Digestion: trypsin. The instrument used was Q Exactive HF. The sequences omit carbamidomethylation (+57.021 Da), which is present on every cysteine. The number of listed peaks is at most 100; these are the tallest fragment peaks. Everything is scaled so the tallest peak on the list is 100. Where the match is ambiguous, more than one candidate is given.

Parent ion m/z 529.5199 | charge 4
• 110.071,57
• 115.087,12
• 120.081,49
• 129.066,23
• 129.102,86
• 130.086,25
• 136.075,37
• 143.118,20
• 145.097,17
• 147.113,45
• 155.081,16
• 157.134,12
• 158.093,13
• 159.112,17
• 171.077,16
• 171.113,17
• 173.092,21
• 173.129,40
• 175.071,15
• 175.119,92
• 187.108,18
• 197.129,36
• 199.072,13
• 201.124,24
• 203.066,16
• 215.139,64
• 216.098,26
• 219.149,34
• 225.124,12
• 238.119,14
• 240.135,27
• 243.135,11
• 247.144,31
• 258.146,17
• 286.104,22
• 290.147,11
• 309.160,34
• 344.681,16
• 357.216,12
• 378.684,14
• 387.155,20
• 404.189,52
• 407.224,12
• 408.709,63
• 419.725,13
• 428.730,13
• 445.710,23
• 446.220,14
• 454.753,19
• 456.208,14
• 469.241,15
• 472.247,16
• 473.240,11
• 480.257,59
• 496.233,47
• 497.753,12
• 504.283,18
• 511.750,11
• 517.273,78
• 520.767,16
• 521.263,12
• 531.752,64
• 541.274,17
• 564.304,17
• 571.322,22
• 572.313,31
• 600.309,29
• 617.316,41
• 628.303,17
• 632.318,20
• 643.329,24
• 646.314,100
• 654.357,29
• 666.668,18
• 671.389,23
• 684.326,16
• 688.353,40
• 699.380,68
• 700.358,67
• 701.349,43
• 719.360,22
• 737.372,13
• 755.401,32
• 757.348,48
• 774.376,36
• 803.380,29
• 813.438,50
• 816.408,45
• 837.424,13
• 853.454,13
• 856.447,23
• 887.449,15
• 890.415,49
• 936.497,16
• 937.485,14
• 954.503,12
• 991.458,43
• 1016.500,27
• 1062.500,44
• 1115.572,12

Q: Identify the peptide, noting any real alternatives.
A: VSLRDQPGTVATSDAHGTFR - 99%

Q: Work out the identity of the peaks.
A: 110.071 (imm(H)), 120.081 (imm(F)), 158.093 (y1-17), 159.112 (a2), 175.119 (y1), 187.108 (b2), 240.135 (int. GTV-18), 258.146 (int. GTV), 309.160 (y5^2+), 344.681 (y6^2+), 445.710 (y8^2+), 469.241 (b9-17^2+), 480.257 (y4), 496.233 (y9^2+), 531.752 (y10^2+), 571.322 (b5), 617.316 (y5), 671.389 (a6), 688.353 (y6), 699.380 (b6), 803.380 (y7), 853.454 (b8), 890.415 (y8), 936.497 (b9-18), 954.503 (b9), 991.458 (y9), 1062.500 (y10)